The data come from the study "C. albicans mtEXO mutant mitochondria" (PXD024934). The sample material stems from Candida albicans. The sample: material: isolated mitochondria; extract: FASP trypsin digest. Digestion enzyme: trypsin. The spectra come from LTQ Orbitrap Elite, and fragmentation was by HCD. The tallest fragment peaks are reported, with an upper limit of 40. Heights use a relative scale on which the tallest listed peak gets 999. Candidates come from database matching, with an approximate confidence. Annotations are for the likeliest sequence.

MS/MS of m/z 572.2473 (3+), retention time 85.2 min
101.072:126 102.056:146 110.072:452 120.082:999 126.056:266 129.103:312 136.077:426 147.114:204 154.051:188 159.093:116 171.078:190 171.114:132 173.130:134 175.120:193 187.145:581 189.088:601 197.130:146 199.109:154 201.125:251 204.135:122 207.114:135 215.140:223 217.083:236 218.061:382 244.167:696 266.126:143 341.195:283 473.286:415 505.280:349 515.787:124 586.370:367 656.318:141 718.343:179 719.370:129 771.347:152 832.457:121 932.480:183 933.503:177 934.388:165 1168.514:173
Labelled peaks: immonium E at 102.06, immonium H at 110.07, immonium F at 120.08, y1-H2O at 129.10, immonium Y at 136.08, y1 at 147.11, immonium W at 159.09, a2 at 189.09, y2 at 204.14, b2 at 217.08, y3 at 341.20, y5 at 656.32, y6 at 771.35, y9 at 1168.51
Best candidate: SEGC[Carbamidomethyl]ISFYDWEHGK, confident, 99%
Elemental formula: C76H103N19O25S
Monoisotopic mass: 1713.7093 Da
Precursor mass error: +6.3 ppm
Share of listed intensity explained: 42%
Cleavages seen: 7 of 13
Organism: Candida albicans
Residues whose order the peaks leave open: S1-E2, G3-I5, S6-Y8, W10-E11